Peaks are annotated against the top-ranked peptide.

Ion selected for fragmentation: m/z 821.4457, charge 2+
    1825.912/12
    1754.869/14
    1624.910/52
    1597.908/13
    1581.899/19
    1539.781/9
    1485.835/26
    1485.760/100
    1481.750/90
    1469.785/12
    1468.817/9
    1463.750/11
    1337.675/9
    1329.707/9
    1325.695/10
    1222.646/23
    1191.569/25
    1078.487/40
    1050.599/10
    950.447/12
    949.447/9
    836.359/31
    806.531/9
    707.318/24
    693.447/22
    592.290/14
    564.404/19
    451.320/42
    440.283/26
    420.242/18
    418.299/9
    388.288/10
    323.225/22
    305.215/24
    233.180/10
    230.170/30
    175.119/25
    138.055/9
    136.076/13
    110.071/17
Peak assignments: 451.320 is y1+, 564.404 is y2+, 693.447 is y3+, 806.531 is y4+, 1050.599 is y6+, 1222.646 is y8+, 420.242 is b1+, 592.290 is b3+, 707.318 is b4+, 836.359 is b5+, 949.447 is b6+, 1078.487 is b7+, 1191.569 is b8+, 305.215 is tag ion
Proposed peptide: [TMTpro]-DGDDEIELK[TMTpro]
Certainty: confident, 99%
PTMs: a TMTpro tag on the N-terminus and a TMTpro tag on K9 | Calculated mass: 1640.8754 Da | Bond coverage: 7 of 8 | Order not fixed by the main ion series: G2-D3

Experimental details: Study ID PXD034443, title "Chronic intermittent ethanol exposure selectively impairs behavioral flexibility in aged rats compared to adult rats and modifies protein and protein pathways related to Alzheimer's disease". The analysed material came from Rattus norvegicus. Recorded for this sample: material: hippocampus; time: young adult (8 weeks old at start); tmt mix: ethanol gavage and water gavage rats; fraction: 7. Proteolysis: trypsin. Spectrometer: Q Exactive HF.